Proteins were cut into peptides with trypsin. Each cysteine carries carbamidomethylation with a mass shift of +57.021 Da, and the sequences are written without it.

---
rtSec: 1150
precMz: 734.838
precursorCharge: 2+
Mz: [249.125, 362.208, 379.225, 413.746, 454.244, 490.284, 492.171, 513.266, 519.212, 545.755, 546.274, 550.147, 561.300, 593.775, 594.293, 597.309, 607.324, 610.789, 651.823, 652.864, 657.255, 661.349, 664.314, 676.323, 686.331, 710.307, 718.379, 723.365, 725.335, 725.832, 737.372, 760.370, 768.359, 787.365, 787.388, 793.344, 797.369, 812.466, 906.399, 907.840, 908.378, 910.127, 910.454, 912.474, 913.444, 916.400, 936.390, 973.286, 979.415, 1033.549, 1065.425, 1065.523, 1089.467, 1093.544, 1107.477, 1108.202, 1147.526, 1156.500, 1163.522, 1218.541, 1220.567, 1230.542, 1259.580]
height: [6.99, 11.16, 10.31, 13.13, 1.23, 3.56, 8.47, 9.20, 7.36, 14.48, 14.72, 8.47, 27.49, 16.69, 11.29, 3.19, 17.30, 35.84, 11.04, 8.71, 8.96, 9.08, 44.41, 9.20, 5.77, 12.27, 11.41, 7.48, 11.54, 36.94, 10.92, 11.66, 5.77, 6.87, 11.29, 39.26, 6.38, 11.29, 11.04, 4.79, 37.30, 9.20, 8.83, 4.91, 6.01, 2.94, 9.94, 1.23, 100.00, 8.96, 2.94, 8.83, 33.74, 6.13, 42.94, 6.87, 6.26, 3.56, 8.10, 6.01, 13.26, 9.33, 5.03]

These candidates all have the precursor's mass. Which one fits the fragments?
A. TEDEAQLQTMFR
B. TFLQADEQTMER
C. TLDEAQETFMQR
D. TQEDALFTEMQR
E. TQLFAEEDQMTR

Which one? B, TFLQADEQTMER. Ion types: b and y; matched: 0 for A, 11 for B, 0 for C, 1 for D and 3 for E.

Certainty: 99%
Annotated peaks: y8 979.415 | y5 664.314 | y9 1107.477 | y6 793.344 | y7 908.378 | p-H2O(2+) 725.832 | y10(2+) 610.789 | y9-H2O 1089.467 | b5 561.300 | y10 1220.567 | b3 362.208 | b6 676.323 | b2 249.125 | b7-H2O 787.365 | b10-H2O 1147.526 | b8-NH3 916.400